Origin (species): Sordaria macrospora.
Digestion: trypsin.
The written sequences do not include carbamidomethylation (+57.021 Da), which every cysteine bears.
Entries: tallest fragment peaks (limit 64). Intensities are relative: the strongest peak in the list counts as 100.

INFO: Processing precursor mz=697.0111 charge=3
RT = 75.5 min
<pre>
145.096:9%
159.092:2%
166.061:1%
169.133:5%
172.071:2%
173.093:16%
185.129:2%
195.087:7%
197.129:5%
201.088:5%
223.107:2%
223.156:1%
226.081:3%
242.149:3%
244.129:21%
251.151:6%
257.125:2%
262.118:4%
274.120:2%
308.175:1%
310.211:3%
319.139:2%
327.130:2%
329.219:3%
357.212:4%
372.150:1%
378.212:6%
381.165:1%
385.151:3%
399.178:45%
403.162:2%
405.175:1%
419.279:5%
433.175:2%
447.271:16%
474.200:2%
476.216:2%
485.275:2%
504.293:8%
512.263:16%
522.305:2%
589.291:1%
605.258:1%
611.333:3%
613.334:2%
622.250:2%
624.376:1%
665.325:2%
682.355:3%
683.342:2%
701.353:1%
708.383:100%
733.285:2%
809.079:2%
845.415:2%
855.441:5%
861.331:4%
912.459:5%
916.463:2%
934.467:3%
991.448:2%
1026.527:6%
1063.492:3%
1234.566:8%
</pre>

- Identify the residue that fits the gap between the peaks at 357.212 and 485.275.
  The interval measures 128.063 and matches glutamine (Q), residue mass 128.059.

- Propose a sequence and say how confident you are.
  TAALQQSYAENGFPVIHGW 99%

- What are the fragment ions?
  145.10 (a2); 159.09 (immonium W); 169.13 (PV-CO internal); 172.07 (NG internal); 173.09 (b2); 185.13 (AL internal); 195.09 (HG internal); 197.13 (PV internal); 201.09 (AE internal); 223.16 (IH-CO internal); 242.15 (LQ internal); 244.13 (b3); 251.15 (IH internal); 257.13 (QQ internal); 262.12 (y2); 308.18 (IHG internal); 310.21 (PVI internal); 319.14 (NGF internal); 329.22 (a4); 357.21 (b4); 372.15 (AENG internal); 381.17 (y3-H2O); 399.18 (y3); 447.27 (PVIH internal); 485.28 (b5); 504.29 (PVIHG internal); 512.26 (y4); 611.33 (y5); 613.33 (b6); 682.36 (b7-H2O); 683.34 (b7-NH3); 708.38 (y6); 845.42 (b8-H2O); 855.44 (y7); 912.46 (y8); 916.46 (b9-H2O); 934.47 (b9); 1026.53 (y9); 1063.49 (b10); 1234.57 (b12)